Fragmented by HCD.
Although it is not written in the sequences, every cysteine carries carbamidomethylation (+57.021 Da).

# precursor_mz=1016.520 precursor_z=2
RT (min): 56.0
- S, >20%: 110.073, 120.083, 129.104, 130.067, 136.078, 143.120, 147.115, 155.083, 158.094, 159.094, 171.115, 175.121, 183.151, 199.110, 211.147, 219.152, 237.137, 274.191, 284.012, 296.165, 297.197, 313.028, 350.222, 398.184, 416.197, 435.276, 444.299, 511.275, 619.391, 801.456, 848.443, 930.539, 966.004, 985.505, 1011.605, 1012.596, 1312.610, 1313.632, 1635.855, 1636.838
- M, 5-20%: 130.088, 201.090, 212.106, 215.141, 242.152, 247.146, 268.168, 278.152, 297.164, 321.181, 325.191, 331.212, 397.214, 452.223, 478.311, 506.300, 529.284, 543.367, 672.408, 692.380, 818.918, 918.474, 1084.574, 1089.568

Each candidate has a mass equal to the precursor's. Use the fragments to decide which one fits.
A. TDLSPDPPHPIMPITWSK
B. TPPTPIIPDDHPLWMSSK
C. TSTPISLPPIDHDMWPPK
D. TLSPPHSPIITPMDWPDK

The answer is B.

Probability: 99%
Fragment ions: 147.115 y1 | 321.181 y3 | 452.223 y4 | 848.443 y7 | 985.505 y8 | 1312.610 y11 | 1635.855 y14 | 966.004 y17++ | 199.110 b2 | 296.165 b3 | 397.214 b4 | 129.104 y1-H2O | 130.088 y1-NH3 | 278.152 b3-H2O | 171.115 a2 | 268.168 a3 | 506.300 int. PPTPI | 619.391 int. PPTPII | 110.073 immonium H | 159.094 immonium W